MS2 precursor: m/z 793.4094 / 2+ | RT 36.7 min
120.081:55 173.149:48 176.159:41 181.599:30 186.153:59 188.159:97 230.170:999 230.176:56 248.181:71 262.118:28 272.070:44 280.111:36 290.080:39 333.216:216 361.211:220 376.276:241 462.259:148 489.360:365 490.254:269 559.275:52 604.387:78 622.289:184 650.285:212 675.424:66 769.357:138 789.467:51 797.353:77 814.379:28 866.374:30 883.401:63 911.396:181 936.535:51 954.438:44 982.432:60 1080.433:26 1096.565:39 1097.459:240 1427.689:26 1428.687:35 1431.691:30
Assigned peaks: 120.081 -> imm(F); 230.170 -> intact tag; 262.118 -> internal-FN; 272.070 -> internal-EC[Carbamidomethyl]-H2O; 290.080 -> internal-EC[Carbamidomethyl]; 333.216 -> a1; 361.211 -> b1; 376.276 -> y1; 462.259 -> a2; 489.360 -> y2; 490.254 -> b2; 604.387 -> y3; 622.289 -> a3; 650.285 -> b3; 675.424 -> y4; 769.357 -> a4; 789.467 -> y5; 797.353 -> b4; 883.401 -> a5; 911.396 -> b5; 936.535 -> y6; 954.438 -> a6; 982.432 -> b6; 1080.433 -> b7-NH3; 1096.565 -> y7; 1097.459 -> b7
Rank 1: [TMT6plex]-MEC[Carbamidomethyl]FNADLK[TMT6plex] (99%)
Formula: C63[13C]8H114N14[15N]2O20S2 | Monoisotopic mass: 1584.8046 Da | Matched intensity: 87% | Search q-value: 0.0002 | Taxon: Rattus norvegicus | Neutral mass: 1584.804 Da

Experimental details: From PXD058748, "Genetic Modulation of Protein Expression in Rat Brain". The sample is from Rattus norvegicus. Conditions of this sample: material: whole brain. Proteolysis: trypsin. Measured on Orbitrap Fusion (HCD).